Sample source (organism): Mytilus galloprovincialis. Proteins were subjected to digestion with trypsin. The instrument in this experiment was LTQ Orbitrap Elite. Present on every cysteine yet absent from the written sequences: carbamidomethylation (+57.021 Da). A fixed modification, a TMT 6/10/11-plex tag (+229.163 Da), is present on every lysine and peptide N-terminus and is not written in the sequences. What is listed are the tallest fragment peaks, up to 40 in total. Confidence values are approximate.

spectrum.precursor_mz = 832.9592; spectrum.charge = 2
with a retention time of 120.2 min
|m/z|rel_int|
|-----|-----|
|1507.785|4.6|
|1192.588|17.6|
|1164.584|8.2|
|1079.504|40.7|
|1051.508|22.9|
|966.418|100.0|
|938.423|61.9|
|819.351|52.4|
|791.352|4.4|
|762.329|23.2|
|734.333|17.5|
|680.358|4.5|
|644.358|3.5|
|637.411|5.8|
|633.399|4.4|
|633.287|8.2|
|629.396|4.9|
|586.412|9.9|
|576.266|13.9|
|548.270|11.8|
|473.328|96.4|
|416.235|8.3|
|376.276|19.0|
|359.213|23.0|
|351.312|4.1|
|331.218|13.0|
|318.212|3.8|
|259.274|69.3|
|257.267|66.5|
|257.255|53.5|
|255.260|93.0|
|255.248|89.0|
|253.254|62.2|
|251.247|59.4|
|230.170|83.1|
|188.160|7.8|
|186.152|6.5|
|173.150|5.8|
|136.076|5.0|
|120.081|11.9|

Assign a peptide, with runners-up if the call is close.
EGCGEGFIIPK
Confidence: high, 99%

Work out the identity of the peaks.
y1: 376.276
y2: 473.328
y3: 586.412
b1: 359.213
b2: 416.235
b3: 576.266
b4: 633.287
b5: 762.329
b6: 819.351
b7: 966.418
b8: 1079.504
b9: 1192.588
a1: 331.218
a3: 548.270
a5: 734.333
a6: 791.352
a7: 938.423
a8: 1051.508
Imm-F: 120.081
tag ion: 230.170

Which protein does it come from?
ZP domain-containing protein (MGAL_10B011362, A0A8B6EEC2), residues 242 to 252; the same sequence is also encoded elsewhere (other genes: 1).